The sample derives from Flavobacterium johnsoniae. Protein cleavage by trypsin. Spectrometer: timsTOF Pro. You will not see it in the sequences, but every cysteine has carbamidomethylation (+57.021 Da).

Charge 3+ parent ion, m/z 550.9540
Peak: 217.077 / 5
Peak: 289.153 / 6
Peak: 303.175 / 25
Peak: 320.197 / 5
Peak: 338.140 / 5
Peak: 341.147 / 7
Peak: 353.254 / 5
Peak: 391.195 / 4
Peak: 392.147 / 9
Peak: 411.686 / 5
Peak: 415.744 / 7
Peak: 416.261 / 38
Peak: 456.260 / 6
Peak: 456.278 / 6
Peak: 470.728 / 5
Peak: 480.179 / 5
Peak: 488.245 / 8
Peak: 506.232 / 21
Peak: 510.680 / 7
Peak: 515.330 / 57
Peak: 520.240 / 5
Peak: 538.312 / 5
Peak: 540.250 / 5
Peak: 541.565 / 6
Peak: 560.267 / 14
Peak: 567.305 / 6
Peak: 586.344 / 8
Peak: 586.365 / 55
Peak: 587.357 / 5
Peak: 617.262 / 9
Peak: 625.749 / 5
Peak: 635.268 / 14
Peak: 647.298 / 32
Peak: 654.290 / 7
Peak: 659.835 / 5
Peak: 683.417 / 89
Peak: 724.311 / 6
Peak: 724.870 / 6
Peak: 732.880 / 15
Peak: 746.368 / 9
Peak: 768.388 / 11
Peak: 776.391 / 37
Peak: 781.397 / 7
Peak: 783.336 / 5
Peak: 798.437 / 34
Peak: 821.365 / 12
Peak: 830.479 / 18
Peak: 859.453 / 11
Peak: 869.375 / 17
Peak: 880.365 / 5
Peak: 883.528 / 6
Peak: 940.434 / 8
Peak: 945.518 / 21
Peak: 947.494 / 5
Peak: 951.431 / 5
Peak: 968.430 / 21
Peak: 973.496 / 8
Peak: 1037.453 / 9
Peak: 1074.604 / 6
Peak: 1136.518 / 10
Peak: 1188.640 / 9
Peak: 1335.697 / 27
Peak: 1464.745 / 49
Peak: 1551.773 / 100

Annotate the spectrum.
y2 303.175
internal FDK 391.195
internal EFD 392.147
y7++ 415.744
y3 416.261
internal KDFP 488.245
y4 515.330
internal EFDK 520.240
y5 586.365
y11-NH3++ 659.835
y6 683.417
y12++ 732.880
y13++ 776.391
b7 821.365
y7 830.479
a8 940.434
y8 945.518
b8 968.430
b10 1136.518
y10 1188.640
y11 1335.697
y12 1464.745
y13 1551.773

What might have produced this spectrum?
VSEFDKDFPAVIQR
Probability correct: 0.99

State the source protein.
Dihydrolipoyl dehydrogenase (SAMN05444388_102205, A0A1M5IQ39), residues 71 to 84.

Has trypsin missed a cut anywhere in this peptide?
1 (after K6).